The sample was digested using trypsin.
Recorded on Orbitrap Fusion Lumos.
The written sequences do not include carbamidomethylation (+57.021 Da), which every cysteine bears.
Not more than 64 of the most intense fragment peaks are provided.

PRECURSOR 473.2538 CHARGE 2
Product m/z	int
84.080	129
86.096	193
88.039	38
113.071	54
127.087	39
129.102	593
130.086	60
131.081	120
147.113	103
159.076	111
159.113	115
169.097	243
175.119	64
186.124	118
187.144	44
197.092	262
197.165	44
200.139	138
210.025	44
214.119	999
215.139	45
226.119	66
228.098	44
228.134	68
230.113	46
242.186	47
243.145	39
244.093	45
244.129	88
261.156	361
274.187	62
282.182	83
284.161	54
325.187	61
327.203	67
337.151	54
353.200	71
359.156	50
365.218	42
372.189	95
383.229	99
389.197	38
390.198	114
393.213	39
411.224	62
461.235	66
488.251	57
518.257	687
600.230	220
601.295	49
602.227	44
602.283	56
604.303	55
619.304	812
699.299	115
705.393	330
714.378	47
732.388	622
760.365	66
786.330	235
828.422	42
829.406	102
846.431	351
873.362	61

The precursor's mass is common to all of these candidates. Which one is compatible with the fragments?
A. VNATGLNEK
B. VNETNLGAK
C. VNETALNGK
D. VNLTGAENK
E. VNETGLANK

D fits best. b and y ions with a match: 5 for A, 4 for B, 4 for C, 10 for D and 5 for E.

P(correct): 0.99
Marked peaks:
y1: 147.113
y2: 261.156
y3: 390.198
y4: 461.235
y5: 518.257
y6: 619.304
y7: 732.388
y8: 846.431
b2: 214.119
b3: 327.203
y1-H2O: 129.102
y1-NH3: 130.086
y2-H2O: 243.145
y2-NH3: 244.129
y3-H2O: 372.189
y6-H2O: 601.295
y6-NH3: 602.283
y7-H2O: 714.378
y8-H2O: 828.422
y8-NH3: 829.406
b2-NH3: 197.092
b4-NH3: 411.224
a2: 186.124
TG-CO internal: 131.081
TG internal: 159.076
LT-CO internal: 187.144
NL-CO internal: 200.139
LT internal: 215.139
NL internal: 228.134
TGA internal: 230.113
EN internal: 244.093
TGAE internal: 359.156
immonium K-NH3: 84.080
immonium L/I: 86.096